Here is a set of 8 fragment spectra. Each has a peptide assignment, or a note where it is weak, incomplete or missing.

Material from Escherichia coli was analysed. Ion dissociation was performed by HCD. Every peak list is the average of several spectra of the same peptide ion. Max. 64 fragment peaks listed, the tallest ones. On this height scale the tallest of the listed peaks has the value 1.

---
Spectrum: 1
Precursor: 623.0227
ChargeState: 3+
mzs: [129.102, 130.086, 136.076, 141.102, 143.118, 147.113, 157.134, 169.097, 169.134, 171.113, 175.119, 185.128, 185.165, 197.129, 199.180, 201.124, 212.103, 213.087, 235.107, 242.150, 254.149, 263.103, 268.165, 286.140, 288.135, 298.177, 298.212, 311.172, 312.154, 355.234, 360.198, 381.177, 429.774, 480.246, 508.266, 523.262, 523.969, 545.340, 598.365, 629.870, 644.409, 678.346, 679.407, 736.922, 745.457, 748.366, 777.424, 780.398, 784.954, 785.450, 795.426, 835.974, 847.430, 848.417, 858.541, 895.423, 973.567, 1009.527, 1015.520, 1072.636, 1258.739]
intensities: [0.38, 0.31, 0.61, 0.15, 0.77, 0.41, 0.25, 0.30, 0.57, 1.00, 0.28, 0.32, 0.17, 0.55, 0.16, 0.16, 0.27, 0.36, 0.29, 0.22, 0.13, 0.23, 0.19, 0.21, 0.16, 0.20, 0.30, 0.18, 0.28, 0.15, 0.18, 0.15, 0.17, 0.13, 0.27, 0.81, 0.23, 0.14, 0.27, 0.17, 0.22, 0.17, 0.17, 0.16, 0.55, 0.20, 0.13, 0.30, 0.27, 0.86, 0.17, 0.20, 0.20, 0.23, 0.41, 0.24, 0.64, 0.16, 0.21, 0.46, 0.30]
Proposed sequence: VPTPN[Deamidated]VSVVDLTVRLEK
Confidence in the match: 99%
Intensity explained: 43%
Source protein: Glyceraldehyde-3-phosphate dehydrogenase A (gapA, P0A9B2)
Peak assignments: 129.102 is y1-H2O+ | 130.086 is y1-NH3+ | 147.113 is y1+ | 169.134 is a2+ | 197.129 is b2+ | 298.177 is b3+ | 312.154 is int(PN[Deamidated]V) | 429.774 is y7++ | 523.969 is y14+++ | 545.340 is y4+ | 629.870 is y11++ | 644.409 is y5+ | 678.346 is b7-H2O+ | 679.407 is y12++ | 736.922 is y13++ | 745.457 is y6+ | 785.450 is y14++ | 795.426 is b8+ | 835.974 is y15++ | 858.541 is y7+ | 973.567 is y8+ | 1009.527 is b10+ | 1072.636 is y9+ | 1258.739 is y11+

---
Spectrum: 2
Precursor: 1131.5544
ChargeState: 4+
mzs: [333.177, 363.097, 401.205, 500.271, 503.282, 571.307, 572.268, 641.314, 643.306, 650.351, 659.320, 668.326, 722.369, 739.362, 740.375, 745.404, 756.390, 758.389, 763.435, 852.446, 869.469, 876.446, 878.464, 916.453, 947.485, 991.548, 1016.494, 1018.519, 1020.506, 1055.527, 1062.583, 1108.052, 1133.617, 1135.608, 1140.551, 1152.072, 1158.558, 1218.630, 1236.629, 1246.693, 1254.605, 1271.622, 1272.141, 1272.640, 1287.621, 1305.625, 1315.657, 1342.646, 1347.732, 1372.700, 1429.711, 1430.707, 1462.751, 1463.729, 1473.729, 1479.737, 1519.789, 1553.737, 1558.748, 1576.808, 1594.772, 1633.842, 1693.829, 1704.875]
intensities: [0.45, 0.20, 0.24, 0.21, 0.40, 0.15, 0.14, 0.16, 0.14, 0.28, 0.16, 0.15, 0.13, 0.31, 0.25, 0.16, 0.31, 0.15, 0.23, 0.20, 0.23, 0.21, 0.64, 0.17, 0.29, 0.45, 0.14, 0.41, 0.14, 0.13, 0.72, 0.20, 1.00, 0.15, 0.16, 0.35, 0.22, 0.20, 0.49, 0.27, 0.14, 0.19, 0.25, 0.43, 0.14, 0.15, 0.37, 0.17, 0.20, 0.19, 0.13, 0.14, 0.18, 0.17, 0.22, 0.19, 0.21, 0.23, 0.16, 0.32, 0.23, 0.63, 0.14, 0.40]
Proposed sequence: TVTIEDVGNSAAFLC[Carbamidomethyl]SDLSAGISGEVVHVDGGFSIAAMNELELK
Confidence in the match: 90%
Intensity explained: 33%
Source protein: Enoyl-[acyl-carrier-protein] reductase [NADH] FabI (fabI, P0AEK4)
Peak assignments: 363.097 is int(C[Carbamidomethyl]SD) | 641.314 is b6-H2O+ | 659.320 is b6+ | 740.375 is y14++ | 745.404 is y6+ | 758.389 is b7+ | 876.446 is y7+ | 947.485 is y8+ | 1016.494 is b10+ | 1018.519 is y9+ | 1108.052 is y21++ | 1140.551 is b12-H2O+ | 1158.558 is b12+ | 1218.630 is y11+ | 1236.629 is y24++ | 1272.141 is y25++ | 1272.640 is y25++ isotope | 1287.621 is b13-H2O+ | 1305.625 is b13+ | 1315.657 is y26++ | 1429.711 is y28++ | 1479.737 is y14+ | 1594.772 is y15+ | 1693.829 is y16+

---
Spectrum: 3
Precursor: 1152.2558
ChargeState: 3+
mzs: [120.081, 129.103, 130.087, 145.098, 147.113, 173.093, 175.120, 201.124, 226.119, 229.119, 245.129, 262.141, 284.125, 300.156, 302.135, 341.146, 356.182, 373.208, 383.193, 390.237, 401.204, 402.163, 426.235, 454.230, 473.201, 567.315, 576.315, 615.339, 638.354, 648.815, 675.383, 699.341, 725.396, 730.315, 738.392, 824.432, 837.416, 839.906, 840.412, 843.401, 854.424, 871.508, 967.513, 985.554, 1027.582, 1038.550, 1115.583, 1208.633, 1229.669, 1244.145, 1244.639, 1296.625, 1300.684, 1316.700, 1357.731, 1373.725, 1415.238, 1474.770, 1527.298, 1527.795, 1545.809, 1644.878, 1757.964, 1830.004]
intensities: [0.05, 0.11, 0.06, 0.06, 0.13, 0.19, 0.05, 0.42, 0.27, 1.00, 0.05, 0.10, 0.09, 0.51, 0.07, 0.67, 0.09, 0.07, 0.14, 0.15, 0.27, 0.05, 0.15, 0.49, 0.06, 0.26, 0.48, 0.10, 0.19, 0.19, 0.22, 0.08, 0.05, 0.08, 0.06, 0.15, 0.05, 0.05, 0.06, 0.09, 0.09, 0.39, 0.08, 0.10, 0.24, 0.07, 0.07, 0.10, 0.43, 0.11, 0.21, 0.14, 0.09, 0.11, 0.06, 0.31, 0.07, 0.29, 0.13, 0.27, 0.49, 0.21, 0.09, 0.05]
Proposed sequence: VEATPQDIIAWTEGN[Deamidated]ALVATGSPFNPVVWKDK
Confidence in the match: 99%
Intensity explained: 82%
Source protein: NAD-dependent malic enzyme (maeA, P26616)
Peak assignments: 120.081 is immonium F | 129.103 is y1-H2O+ | 130.087 is y1-NH3+ | 145.098 is int(AT-CO) | 147.113 is y1+ | 173.093 is int(AT) | 201.124 is a2+ | 226.119 is int(PQ) | 229.119 is b2+ | 245.129 is int(PF) | 262.141 is y2+ | 284.125 is int(EAT-H2O) | 300.156 is b3+ | 302.135 is int(EAT) | 341.146 is int(PQD) | 373.208 is y3-NH3+ | 383.193 is b4-H2O+ | 390.237 is y3+ | 401.204 is b4+ | 454.230 is int(PQDI) | 567.315 is int(PQDII) | 576.315 is y4+ | 615.339 is y10++ | 638.354 is int(PQDIIA) | 675.383 is y5+ | 725.396 is int(PVVWKD) | 854.424 is b8+ | 871.508 is y7+ | 967.513 is b9+ | 985.554 is y8+ | 1038.550 is b10+ | 1115.583 is y9-NH3+ | 1229.669 is y10+ | 1244.639 is y23++ | 1316.700 is y11+ | 1373.725 is y12+ | 1415.238 is y26++ | 1474.770 is y13+ | 1527.795 is y28++ | 1545.809 is y14+ | 1644.878 is y15+ | 1757.964 is y16+

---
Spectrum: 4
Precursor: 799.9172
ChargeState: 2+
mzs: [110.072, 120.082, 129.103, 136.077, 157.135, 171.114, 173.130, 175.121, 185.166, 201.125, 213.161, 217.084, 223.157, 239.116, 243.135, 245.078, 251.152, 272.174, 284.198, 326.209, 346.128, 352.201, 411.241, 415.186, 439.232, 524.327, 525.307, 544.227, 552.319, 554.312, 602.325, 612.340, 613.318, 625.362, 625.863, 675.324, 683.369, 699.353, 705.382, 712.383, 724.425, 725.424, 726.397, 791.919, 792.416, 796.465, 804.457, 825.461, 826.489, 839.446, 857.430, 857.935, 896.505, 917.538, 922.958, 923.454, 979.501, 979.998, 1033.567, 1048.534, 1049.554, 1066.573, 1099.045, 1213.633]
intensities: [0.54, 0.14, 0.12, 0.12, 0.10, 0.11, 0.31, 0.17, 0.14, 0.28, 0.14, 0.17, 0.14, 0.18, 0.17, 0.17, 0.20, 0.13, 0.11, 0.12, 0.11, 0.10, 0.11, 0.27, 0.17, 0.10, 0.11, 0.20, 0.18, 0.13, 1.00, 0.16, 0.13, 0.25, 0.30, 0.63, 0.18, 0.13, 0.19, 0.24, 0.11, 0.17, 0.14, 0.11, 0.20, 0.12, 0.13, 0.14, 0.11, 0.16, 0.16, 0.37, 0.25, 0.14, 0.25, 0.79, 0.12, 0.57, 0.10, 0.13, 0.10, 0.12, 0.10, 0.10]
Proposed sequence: VLAEQALAQPTTDEL
Confidence in the match: 90%
Intensity explained: 13%
Source protein: Phosphoenolpyruvate-protein phosphotransferase (ptsI, P08839)
Peak assignments: 185.166 is a2+ | 213.161 is b2+ | 243.135 is y2-H2O+ | 284.198 is b3+ | 612.340 is b6+ | 675.324 is y6+ | 725.424 is b7+ | 796.465 is b8+

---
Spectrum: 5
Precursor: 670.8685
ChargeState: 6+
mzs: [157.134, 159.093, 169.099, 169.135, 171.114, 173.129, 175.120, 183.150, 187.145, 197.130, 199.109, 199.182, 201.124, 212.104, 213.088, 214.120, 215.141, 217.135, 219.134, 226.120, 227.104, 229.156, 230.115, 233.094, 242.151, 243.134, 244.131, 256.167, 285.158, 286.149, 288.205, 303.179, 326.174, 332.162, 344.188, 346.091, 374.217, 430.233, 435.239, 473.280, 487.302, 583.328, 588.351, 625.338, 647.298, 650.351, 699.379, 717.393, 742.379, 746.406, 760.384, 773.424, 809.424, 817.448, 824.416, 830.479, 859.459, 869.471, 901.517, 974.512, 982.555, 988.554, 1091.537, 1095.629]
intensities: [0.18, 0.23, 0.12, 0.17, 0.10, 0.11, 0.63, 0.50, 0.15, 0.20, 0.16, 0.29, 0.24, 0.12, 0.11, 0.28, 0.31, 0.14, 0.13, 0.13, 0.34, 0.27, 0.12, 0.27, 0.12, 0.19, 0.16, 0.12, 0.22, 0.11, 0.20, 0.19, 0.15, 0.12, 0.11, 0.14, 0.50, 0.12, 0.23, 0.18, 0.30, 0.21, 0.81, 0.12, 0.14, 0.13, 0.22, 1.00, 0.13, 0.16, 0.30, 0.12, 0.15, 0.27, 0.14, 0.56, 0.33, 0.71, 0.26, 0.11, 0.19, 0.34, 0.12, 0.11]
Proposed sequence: VNALLADKLLPLLQDDDIIWIHDYHLLPFAHELR
Confidence in the match: 90%
Intensity explained: 20%
Source protein: Trehalose-6-phosphate synthase (otsA, P31677)
Peak assignments: 159.093 is immonium W | 175.120 is y1+ | 214.120 is b2+ | 285.158 is b3+ | 288.205 is y2+ | 346.091 is int(DDD) | 435.239 is y7++ | 625.338 is y5+ | 869.471 is y7+ | 982.555 is y8+ | 1095.629 is y9+

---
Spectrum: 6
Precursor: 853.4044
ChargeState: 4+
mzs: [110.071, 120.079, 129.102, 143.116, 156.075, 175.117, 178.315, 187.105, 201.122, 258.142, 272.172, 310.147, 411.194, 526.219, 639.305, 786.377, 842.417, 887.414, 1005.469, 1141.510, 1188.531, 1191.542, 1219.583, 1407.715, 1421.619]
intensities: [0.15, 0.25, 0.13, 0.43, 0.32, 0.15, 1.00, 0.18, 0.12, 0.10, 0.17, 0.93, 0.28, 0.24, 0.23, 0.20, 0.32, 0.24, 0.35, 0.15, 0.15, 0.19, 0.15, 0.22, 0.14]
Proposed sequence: VASGEAGGITQHIGAYHVETEN[Deamidated]GMITFLDTPGH
Confidence in the match: 90%
Intensity explained: 50%
Source protein: Translation initiation factor IF-2 (infB, P0A705)
Peak assignments: 110.071 is immonium H | 120.079 is immonium F | 143.116 is a2+ | 156.075 is y1+ | 258.142 is b3+ | 310.147 is y3+ | 411.194 is y4+ | 526.219 is y5+ | 639.305 is y6+ | 786.377 is y7+ | 887.414 is y8+

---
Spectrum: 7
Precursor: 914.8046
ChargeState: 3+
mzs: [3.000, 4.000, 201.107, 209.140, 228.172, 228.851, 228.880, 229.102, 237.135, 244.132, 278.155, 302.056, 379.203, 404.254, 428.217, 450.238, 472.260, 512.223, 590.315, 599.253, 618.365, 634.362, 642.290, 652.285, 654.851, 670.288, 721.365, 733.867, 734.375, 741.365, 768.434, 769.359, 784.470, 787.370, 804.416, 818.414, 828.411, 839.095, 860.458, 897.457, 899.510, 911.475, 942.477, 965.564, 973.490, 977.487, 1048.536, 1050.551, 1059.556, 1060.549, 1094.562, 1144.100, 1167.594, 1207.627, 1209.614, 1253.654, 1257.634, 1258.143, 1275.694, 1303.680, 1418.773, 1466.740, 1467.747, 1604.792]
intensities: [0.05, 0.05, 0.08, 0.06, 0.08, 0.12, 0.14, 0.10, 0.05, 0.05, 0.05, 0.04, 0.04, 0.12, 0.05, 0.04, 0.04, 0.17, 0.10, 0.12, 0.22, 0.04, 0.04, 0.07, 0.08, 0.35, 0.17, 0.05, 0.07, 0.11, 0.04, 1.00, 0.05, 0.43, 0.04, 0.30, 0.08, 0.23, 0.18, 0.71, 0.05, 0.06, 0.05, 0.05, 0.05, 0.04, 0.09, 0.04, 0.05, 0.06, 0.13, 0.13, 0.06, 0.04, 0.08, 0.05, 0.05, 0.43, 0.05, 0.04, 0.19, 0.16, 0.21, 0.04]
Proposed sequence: VKPMVN[Deamidated]QVELHPYFAQPEALATMK
Confidence in the match: 60%
Next best: VKPMVNQVELHPYFAQ[Deamidated]PEALATMK, 35%
Peak assignments under the best match: 228.172 is b2+ | 278.155 is y2+ | 379.203 is y3+ | 450.238 is y4+ | 634.362 is y6+ | 733.867 is y13++ | 734.375 is y13++ isotope | 839.095 is y22+++ | 860.458 is y8+ | 1059.556 is y10+ | 1060.549 is y10+ isotope | 1094.562 is y19++ | 1144.100 is y20++ | 1209.614 is y21++ | 1258.143 is y22++ | 1466.740 is y13+ | 1467.747 is y13+ isotope

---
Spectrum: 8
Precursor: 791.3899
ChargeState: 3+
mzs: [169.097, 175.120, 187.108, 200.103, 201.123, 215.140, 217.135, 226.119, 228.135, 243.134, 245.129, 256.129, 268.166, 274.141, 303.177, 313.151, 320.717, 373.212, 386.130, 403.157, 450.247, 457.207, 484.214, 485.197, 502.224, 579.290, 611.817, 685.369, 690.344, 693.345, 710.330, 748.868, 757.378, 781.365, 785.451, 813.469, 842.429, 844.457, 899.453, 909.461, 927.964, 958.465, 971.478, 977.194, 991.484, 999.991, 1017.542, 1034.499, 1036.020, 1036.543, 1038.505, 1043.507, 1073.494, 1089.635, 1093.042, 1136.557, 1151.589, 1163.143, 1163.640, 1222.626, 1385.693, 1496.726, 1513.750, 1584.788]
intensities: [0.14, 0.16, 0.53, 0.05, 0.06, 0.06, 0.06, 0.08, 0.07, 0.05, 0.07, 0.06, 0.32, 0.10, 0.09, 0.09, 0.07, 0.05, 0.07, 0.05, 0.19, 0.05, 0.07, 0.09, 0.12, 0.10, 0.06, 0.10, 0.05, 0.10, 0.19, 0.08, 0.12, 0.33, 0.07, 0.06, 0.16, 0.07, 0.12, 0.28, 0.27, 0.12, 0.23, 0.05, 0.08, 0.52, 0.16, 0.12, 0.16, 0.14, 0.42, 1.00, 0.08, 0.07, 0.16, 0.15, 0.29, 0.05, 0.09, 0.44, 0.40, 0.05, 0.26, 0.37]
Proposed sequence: VSVSGSGN[Deamidated]VAQYAIEKAMEFGAR
Confidence in the match: 99%
Intensity explained: 54%
Source protein: NADP-specific glutamate dehydrogenase (gdhA, P00370)
Peak assignments: 169.097 is b2-H2O+ | 175.120 is y1+ | 187.108 is b2+ | 200.103 is int(AQ) | 215.140 is int(IE-CO) | 243.134 is int(IE) | 256.129 is int(SVS-H2O) | 268.166 is b3-H2O+ | 274.141 is int(SVS) | 303.177 is y3+ | 373.212 is b4+ | 450.247 is y4+ | 579.290 is y5+ | 611.817 is y11++ | 693.345 is y12++ | 710.330 is y6+ | 748.868 is y13-NH3++ | 757.378 is y13++ | 781.365 is y7+ | 842.429 is y15++ | 909.461 is y8+ | 991.484 is y19-H2O++ | 1038.505 is y9+ | 1151.589 is y10+ | 1222.626 is y11+ | 1385.693 is y12+ | 1496.726 is y13-NH3+ | 1513.750 is y13+ | 1584.788 is y14+